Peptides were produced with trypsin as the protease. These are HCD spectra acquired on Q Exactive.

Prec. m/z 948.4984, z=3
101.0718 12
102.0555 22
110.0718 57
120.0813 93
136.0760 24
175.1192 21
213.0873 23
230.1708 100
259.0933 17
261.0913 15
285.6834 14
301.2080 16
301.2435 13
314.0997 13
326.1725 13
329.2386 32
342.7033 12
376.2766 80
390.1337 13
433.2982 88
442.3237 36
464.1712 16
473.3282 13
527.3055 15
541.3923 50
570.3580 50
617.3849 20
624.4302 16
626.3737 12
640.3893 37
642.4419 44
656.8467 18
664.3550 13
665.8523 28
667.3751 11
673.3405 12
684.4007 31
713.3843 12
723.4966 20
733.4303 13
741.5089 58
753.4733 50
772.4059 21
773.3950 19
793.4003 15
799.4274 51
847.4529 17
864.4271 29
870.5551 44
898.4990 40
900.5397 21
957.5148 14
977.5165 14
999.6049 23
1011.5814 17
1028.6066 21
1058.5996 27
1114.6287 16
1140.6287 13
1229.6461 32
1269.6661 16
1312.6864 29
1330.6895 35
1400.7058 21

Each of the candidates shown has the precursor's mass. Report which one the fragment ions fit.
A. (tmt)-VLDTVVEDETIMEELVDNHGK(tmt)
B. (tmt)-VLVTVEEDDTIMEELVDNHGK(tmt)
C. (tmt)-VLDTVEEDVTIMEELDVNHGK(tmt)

Choice B ((tmt)-VLVTVEEDDTIMEELVDNHGK(tmt)).

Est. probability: 99%
Annotation:
102.0555	Imm-E
110.0718	Imm-H
230.1708	tag ion
259.0933	internal EE
261.0913	internal ME
285.6834	y3^2
301.2435	a1
329.2386	b1
342.7033	y4^2
376.2766	y1
390.1337	internal MEE
433.2982	y2
442.3237	b2
541.3923	b3
570.3580	y3
624.4302	b4-H2O
642.4419	b4
667.3751	y4-NH3
684.4007	y4
723.4966	b5-H2O
741.5089	b5
799.4274	y5
870.5551	b6
898.4990	y6
999.6049	b7
1011.5814	y7
1114.6287	b8
1140.6287	y8
1229.6461	b9
1269.6661	y9
1312.6864	b10-H2O
1330.6895	b10
1400.7058	y10